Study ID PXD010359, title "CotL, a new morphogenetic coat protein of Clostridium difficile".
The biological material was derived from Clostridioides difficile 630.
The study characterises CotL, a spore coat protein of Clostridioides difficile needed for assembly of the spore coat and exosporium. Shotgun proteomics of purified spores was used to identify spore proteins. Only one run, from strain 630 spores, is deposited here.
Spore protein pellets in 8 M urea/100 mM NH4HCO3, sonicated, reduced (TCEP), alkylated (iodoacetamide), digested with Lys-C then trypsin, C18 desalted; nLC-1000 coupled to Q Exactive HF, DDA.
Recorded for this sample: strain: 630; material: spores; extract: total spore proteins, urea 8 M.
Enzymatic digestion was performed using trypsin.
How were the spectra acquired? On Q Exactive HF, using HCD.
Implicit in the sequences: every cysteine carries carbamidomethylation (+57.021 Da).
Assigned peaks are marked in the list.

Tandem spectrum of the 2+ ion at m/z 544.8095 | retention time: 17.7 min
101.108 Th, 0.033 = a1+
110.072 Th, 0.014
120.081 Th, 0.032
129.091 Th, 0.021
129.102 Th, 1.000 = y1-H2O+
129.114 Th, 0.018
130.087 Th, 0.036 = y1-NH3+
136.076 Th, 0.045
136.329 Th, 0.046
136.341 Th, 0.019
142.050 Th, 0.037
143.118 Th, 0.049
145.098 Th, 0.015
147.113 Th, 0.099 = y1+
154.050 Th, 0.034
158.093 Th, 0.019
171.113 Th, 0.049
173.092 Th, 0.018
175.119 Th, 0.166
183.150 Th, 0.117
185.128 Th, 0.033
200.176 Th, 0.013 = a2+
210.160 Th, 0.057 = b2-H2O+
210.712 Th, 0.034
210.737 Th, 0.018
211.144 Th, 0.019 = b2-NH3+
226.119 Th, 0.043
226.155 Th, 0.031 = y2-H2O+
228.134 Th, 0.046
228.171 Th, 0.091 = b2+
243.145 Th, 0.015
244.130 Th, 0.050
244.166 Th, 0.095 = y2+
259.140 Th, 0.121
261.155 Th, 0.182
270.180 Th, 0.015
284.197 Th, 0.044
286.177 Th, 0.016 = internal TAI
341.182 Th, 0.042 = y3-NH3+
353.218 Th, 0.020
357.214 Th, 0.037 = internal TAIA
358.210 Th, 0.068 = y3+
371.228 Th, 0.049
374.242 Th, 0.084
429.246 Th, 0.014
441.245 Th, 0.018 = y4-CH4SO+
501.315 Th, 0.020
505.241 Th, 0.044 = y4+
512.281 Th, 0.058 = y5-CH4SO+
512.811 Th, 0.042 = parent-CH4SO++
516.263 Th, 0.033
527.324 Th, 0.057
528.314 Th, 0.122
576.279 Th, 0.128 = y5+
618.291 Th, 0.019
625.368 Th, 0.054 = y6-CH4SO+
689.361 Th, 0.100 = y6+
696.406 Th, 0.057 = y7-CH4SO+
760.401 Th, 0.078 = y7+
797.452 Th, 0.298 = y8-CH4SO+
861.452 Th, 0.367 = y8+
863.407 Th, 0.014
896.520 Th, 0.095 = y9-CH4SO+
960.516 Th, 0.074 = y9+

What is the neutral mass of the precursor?
1087.604 Da [(m/z − 1.00728) × 2].

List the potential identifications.
KVTAIAM[+15.9949]NPK
Conf.: 99%

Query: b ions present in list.
b2.